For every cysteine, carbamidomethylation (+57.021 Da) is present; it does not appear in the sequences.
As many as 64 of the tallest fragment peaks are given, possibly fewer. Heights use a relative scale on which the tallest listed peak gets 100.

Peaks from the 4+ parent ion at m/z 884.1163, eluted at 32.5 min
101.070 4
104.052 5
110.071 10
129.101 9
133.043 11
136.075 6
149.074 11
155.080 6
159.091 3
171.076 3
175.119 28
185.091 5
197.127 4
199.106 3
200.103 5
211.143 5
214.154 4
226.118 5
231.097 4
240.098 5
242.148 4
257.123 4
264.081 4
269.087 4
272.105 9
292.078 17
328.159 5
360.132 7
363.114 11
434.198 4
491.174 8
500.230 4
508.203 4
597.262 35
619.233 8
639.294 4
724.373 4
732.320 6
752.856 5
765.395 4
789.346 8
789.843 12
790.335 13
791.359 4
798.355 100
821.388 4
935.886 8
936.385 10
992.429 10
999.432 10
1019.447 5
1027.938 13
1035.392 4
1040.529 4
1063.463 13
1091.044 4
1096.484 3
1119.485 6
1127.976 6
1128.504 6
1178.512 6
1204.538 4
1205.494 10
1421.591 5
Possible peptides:
  MCAQQLGDNCTEAAICDPHRGLYCDYSGDR 99%
Molecular formula: C141H217N45O52S5 | Mass error: +1.1 ppm | Cleavages seen: 19 of 29 | Observed mass: 3532.436 Da
Peak assignments:
m/z 101.070: immonium Q
m/z 104.052: immonium M
m/z 110.071: immonium H
m/z 133.043: immonium C(cam)
m/z 136.075: immonium Y
m/z 175.119: y(1)
m/z 200.103: int. AQ
m/z 214.154: int. QL-CO
m/z 231.097: int. TE
m/z 242.148: int. QL
m/z 257.123: int. QQ
m/z 264.081: a(2)
m/z 292.078: b(2)
m/z 328.159: int. AQQ
m/z 360.132: int. CAQ
m/z 363.114: b(3)
m/z 434.198: y(4)
m/z 491.174: b(4)
m/z 500.230: y(12)+++
m/z 597.262: y(5)
m/z 619.233: b(5)
m/z 732.320: b(6)
m/z 789.346: b(7)
m/z 789.843: y(13)-NH3++
m/z 798.355: y(13)++
m/z 935.886: y(15)++
m/z 936.385: y(15)++ isotope
m/z 992.429: y(16)++
m/z 1019.447: y(17)-NH3++
m/z 1027.938: y(17)++
m/z 1035.392: y(8)
m/z 1063.463: y(18)++
m/z 1119.485: y(19)-NH3++
m/z 1127.976: y(19)++
m/z 1178.512: y(20)++
m/z 1205.494: y(10)

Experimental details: Conditions of this sample: run type: standard. The technique used to fragment the peptides was HCD. These are synthetic peptides, not a digest.